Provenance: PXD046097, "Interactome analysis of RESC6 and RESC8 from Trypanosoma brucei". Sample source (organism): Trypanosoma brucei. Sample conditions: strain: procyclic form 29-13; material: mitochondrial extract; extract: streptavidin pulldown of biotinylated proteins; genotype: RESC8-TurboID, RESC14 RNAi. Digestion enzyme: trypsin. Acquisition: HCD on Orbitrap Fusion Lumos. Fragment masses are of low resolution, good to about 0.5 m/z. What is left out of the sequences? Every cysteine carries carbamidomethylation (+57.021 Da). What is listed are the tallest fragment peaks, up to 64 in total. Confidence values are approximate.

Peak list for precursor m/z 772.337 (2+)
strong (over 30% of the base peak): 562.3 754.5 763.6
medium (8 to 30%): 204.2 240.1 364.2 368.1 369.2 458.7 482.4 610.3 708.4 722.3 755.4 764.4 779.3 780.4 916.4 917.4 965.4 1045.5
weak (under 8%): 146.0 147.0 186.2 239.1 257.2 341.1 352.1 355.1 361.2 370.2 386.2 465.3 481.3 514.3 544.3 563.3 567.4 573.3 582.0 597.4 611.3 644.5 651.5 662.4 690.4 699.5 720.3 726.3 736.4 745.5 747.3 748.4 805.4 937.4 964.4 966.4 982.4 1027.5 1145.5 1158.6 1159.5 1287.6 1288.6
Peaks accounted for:
204.2	y2
364.2	y3
465.3	y4
562.3	y5
722.3	y6
779.3	y7
916.4	y8
458.7	y8^2
1045.5	y9
1158.6	y10
1287.6	y11
644.5	y11^2
708.4	y12^2
257.2	b2
386.2	b3
982.4	b8
186.2	y2-H2O
544.3	y5-H2O
1027.5	y9-H2O
239.1	b2-H2O
240.1	b2-NH3
368.1	b3-H2O
369.2	b3-NH3
481.3	b4-H2O
482.4	b4-NH3
610.3	b5-H2O
748.4	b6-NH3
805.4	b7-NH3
964.4	b8-H2O
965.4	b8-NH3
763.6	parent-H2O^2
370.2	b3-NH3 iso1
563.3	y5 iso1
780.4	y7 iso1
917.4	y8 iso1
966.4	b8-NH3 iso1
1159.5	y10 iso1
1288.6	y11 iso1
Potential peptides:
1) QQELEHGCPTCGK: 99%
Theoretical neutral mass: 1542.6555 Da | Matched intensity: 63% | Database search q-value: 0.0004 | Protein's organism: Trypanosoma brucei | Residues whose order the peaks leave open: G12-K13